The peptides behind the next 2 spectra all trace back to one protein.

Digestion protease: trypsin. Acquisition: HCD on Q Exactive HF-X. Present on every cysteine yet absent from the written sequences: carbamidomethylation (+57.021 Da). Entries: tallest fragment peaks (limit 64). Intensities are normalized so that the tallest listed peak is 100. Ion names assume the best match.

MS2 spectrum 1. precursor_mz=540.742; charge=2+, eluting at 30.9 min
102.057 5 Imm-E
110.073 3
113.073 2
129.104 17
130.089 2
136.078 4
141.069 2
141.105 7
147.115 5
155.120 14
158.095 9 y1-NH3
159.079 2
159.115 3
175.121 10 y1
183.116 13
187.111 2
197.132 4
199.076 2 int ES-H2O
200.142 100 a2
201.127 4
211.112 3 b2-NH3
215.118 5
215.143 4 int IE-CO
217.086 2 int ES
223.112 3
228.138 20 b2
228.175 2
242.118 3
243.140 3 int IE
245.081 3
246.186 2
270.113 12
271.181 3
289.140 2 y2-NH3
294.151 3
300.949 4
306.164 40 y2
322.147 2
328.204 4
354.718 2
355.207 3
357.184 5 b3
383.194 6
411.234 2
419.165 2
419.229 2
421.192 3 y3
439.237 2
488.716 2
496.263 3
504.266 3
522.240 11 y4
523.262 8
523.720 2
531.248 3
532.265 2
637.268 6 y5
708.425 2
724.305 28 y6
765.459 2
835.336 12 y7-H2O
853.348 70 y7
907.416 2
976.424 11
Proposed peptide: NIESDTDMR (secure)

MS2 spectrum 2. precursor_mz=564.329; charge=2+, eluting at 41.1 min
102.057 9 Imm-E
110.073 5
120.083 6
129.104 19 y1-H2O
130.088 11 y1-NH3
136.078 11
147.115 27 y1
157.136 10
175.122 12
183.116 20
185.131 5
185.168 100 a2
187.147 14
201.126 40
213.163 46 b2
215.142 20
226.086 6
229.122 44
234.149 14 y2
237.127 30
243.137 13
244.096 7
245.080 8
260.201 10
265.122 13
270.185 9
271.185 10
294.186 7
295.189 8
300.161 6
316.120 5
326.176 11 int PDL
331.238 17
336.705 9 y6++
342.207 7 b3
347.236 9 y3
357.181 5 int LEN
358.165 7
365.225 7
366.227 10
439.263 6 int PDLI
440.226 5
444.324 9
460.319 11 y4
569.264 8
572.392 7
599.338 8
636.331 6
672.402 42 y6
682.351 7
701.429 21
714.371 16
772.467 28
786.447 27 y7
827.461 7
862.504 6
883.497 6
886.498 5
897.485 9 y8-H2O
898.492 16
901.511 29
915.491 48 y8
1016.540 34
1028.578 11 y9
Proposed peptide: VLENPDLISK (secure)

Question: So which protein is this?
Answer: Flotillin-like protein FloA (yqfA, A0A1D2LVS8, Brochothrix thermosphacta).

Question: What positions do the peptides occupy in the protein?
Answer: VLENPDLISK (196-205), NIESDTDMR (309-317).

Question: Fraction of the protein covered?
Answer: The protein has 335 residues and they cover 19 of them (6%).